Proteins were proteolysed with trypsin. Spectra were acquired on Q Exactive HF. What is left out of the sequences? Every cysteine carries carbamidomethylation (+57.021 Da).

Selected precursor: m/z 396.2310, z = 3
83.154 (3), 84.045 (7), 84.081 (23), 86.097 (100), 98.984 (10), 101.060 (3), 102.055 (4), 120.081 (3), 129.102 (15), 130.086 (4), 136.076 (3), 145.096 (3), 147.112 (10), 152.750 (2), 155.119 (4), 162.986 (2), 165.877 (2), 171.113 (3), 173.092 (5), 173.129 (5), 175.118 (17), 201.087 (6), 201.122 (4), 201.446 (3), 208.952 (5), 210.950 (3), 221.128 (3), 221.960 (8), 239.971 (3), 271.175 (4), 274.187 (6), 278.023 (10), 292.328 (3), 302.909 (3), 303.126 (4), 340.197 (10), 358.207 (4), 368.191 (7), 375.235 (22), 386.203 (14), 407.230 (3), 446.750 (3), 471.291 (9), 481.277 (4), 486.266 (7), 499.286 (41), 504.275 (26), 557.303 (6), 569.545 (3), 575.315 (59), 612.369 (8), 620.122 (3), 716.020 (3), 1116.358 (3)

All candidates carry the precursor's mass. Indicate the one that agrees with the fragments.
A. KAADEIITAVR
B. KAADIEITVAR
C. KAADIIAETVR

C: KAADIIAETVR.

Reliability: 99%
Interpreted peaks:
immonium E-H2O 84.05
immonium K-NH3 84.08
immonium L/I 86.10
immonium E 102.06
int AE-CO 173.09
int TV-CO 173.13
y1 175.12
int AE 201.09
int TV 201.12
b3 271.18
y2 274.19
y3-NH3 358.21
b4-H2O 368.19
y3 375.24
b4 386.20
a5 471.29
b5-H2O 481.28
y4-H2O 486.27
b5 499.29
y4 504.28
y5-H2O 557.30
y5 575.32
b6 612.37